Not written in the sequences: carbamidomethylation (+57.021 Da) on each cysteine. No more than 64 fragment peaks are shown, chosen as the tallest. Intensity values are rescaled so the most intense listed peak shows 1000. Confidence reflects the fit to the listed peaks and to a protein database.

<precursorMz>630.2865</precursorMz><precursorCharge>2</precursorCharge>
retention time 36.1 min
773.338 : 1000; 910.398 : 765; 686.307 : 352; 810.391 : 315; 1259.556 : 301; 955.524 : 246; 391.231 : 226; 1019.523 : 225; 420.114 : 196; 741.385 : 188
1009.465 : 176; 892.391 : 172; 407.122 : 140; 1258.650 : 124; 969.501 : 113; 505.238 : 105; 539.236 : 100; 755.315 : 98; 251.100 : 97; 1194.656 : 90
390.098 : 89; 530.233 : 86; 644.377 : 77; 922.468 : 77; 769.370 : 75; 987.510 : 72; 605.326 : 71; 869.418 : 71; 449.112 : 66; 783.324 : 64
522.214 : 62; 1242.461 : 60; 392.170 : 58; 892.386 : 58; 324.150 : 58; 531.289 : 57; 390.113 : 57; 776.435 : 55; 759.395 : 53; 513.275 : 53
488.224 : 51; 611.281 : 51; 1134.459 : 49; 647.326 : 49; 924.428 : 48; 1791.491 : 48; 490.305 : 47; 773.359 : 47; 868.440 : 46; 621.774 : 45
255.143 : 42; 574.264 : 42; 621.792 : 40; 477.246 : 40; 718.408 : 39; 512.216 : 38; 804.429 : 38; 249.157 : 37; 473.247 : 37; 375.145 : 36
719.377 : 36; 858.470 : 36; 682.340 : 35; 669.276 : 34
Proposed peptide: SYVHSFFGCR
Match probability: 99%
Modifications: only the fixed ones
Molecular formula: C57H78N16O15S
Theoretical neutral mass: 1258.5553 Da
Explained intensity: 44%
Backbone bonds with an ion: 6 of 9
Annotation:
773.338 : 1000 = y6; 910.398 : 765 = y7; 686.307 : 352 = y5; 810.391 : 315 = unknown; 1259.556 : 301 = p; 955.524 : 246 = unknown; 391.231 : 226 = unknown; 1019.523 : 225 = unknown; 420.114 : 196 = unknown; 741.385 : 188 = unknown
1009.465 : 176 = y8; 892.391 : 172 = unknown; 407.122 : 140 = unknown; 1258.650 : 124 = unknown; 969.501 : 113 = unknown; 505.238 : 105 = y8++; 539.236 : 100 = y4; 755.315 : 98 = unknown; 251.100 : 97 = b2; 1194.656 : 90 = unknown
390.098 : 89 = unknown; 530.233 : 86 = unknown; 644.377 : 77 = unknown; 922.468 : 77 = unknown; 769.370 : 75 = unknown; 987.510 : 72 = unknown; 605.326 : 71 = unknown; 869.418 : 71 = unknown; 449.112 : 66 = unknown; 783.324 : 64 = unknown
522.214 : 62 = y4-NH3; 1242.461 : 60 = unknown; 392.170 : 58 = y3; 892.386 : 58 = y7-H2O; 324.150 : 58 = unknown; 531.289 : 57 = unknown; 390.113 : 57 = unknown; 776.435 : 55 = unknown; 759.395 : 53 = unknown; 513.275 : 53 = unknown
488.224 : 51 = unknown; 611.281 : 51 = unknown; 1134.459 : 49 = unknown; 647.326 : 49 = unknown; 924.428 : 48 = unknown; 1791.491 : 48 = unknown; 490.305 : 47 = unknown; 773.359 : 47 = unknown; 868.440 : 46 = unknown; 621.774 : 45 = p-NH3++
255.143 : 42 = unknown; 574.264 : 42 = b5; 621.792 : 40 = unknown; 477.246 : 40 = unknown; 718.408 : 39 = unknown; 512.216 : 38 = unknown; 804.429 : 38 = unknown; 249.157 : 37 = unknown; 473.247 : 37 = unknown; 375.145 : 36 = y3-NH3
719.377 : 36 = unknown; 858.470 : 36 = unknown; 682.340 : 35 = unknown; 669.276 : 34 = y5-NH3

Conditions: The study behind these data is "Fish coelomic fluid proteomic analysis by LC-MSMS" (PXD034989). Peptides were generated by digestion with trypsin. Instrument: timsTOF Pro.